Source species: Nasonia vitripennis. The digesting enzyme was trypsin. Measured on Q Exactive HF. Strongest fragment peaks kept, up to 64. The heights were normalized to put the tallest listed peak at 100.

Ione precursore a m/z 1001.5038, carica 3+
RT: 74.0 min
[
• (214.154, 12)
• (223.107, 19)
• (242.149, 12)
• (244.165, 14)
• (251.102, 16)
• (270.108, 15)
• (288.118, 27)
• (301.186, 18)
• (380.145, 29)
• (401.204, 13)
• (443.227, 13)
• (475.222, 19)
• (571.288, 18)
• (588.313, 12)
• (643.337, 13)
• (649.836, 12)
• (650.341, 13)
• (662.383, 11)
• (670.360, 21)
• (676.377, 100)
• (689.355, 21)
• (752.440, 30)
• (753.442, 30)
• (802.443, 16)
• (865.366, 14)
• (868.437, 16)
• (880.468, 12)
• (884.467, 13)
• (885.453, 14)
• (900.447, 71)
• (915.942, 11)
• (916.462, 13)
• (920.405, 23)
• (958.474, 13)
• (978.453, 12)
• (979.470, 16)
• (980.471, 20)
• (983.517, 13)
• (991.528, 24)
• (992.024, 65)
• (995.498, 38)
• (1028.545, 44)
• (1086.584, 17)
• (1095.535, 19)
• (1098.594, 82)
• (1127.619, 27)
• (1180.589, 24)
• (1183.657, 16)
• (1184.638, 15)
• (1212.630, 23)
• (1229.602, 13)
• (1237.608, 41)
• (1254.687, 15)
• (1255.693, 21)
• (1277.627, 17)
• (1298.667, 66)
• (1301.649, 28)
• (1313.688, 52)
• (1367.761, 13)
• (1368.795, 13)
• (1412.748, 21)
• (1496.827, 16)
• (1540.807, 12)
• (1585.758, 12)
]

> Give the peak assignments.
y(2) = 244.165, y(3) = 301.186, y(8) = 900.447, y(9) = 1028.545, y(10) = 1127.619, y(11) = 1313.688, y(16)²⁺ = 980.471, y(18)²⁺ = 1095.535, y(20)²⁺ = 1180.589, y(21)²⁺ = 1237.608, y(22)²⁺ = 1301.649, b(3) = 288.118, b(4) = 401.204, b(6) = 643.337, b(21)²⁺ = 1229.602, b(3)-H2O = 270.108, b(17)-NH3²⁺ = 979.470, precursor-H2O³⁺ = 995.498

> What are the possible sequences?
ESALKNGLTEEQFNQWVKPEEMLGPK
Confidence in the match: very high, 99%
Also possible: none close
Another precursor seems to contribute: QLFAQVTNPPIDPFREK, charge 2, m/z 1000.53; its peaks: b(2) = 242.149, b(5) = 588.313, y(5) = 676.377, y(9) = 1098.594, y(10) = 1212.630, y(12) = 1412.748, y(13) = 1540.807